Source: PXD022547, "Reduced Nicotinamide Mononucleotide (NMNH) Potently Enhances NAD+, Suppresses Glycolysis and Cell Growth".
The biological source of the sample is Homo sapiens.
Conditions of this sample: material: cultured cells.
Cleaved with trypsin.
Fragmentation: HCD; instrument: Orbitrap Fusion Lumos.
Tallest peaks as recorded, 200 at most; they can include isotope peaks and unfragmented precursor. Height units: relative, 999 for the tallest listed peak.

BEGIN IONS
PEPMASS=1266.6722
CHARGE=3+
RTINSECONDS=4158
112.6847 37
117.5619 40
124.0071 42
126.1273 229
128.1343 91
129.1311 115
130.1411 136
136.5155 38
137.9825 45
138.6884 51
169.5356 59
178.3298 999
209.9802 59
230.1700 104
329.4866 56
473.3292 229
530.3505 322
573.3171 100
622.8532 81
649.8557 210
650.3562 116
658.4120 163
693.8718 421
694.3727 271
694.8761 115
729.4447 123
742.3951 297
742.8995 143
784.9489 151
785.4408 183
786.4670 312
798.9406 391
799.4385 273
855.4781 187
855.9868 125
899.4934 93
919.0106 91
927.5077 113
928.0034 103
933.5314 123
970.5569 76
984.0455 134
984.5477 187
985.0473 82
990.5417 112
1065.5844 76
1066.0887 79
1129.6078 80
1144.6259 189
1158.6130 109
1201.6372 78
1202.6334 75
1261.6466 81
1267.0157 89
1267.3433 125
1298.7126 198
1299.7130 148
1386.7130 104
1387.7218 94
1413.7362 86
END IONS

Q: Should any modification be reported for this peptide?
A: Yes. To report: a TMT 6/10/11-plex tag on K2, carbamidomethylation on C8 and a TMT 6/10/11-plex tag on K33.

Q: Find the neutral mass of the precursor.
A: 3796.995 Da, where the mass equals 3 times (m/z − 1.00728).

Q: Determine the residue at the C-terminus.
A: Lysine, K.

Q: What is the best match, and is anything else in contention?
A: RK[+229.1629]ELEQVC[+57.0215]NPIISGLYQGAGGPGPGGFGAQGPK[+229.1629] [98%]

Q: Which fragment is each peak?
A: [(473.3292, "y2"), (530.3505, "y3"), (658.4120, "y4"), (729.4447, "y5"), (786.4670, "y6"), (933.5314, "y7"), (990.5417, "y8"), (1144.6259, "y10"), (1201.6372, "y11"), (1298.7126, "y12"), (649.8557, "y12^2"), (1386.7130, "b9"), (693.8718, "b9^2"), (742.3951, "b10^2"), (798.9406, "b11^2"), (855.4781, "b12^2"), (927.5077, "b14^2"), (984.0455, "b15^2"), (1065.5844, "b16^2"), (1129.6078, "b17^2"), (919.0106, "b14-NH3^2"), (230.1700, "cleaved tag"), (126.1273, "reporter ion"), (128.1343, "reporter ion"), (129.1311, "reporter ion"), (130.1411, "reporter ion"), (650.3562, "y12^2+i"), (694.3727, "b9^2+i"), (694.8761, "b9^2+2i"), (742.8995, "b10^2+i"), (799.4385, "b11^2+i"), (855.9868, "b12^2+i"), (928.0034, "b14^2+i"), (984.5477, "b15^2+i"), (985.0473, "b15^2+2i"), (1066.0887, "b16^2+i"), (1202.6334, "y11+i"), (1299.7130, "y12+i"), (1387.7218, "b9+i")]

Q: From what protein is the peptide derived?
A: Heat shock 70 kDa protein 1A (HSPA1A, P0DMV8), residues 596 to 628.

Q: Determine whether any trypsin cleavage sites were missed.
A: 2 left uncut: after R1 and K2.

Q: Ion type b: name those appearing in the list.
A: b9, b10, b11, b12, b14, b15, b16 and b17.